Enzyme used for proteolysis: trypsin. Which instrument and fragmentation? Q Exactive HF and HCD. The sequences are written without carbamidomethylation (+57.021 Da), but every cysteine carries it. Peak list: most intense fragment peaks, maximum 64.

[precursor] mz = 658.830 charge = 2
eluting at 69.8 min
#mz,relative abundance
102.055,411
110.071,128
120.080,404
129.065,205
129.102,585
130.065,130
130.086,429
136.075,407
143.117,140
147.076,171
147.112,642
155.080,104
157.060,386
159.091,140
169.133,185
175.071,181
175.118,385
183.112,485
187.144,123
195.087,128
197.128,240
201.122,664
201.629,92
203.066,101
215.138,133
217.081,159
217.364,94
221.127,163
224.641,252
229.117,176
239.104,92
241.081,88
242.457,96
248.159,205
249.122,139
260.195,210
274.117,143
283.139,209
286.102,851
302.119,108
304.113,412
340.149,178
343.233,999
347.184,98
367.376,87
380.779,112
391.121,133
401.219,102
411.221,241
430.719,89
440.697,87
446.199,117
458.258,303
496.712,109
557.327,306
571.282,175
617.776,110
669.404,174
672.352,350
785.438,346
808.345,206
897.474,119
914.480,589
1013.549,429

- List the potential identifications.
  SSEVELDVDPVK (confidence 99%)

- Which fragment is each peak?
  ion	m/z
Imm-E	102.055
y1-H2O	129.102
y1-NH3	130.086
a2	147.076
y1	147.112
b2-H2O	157.060
internal PV-CO	169.133
b2	175.071
internal PV	197.128
internal EV-CO	201.122
internal SE	217.081
internal EV	229.117
b3-H2O	286.102
b3	304.113
y3	343.233
internal VDPV	411.221
y4	458.258
y5	557.327
y6	672.352
y7	785.438
y8	914.480
y9	1013.549

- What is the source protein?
  Cytochrome C oxidase subunit (At2g38780, A0A1P8AZJ4, Arabidopsis thaliana), residues 81 to 92; the same sequence is also encoded elsewhere (other genes: 4).

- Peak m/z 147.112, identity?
  The peak at m/z 147.112 is y1: the last residue (K), charge 1+.

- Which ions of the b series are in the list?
  b2 and b3.

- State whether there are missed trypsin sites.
  Count: 0.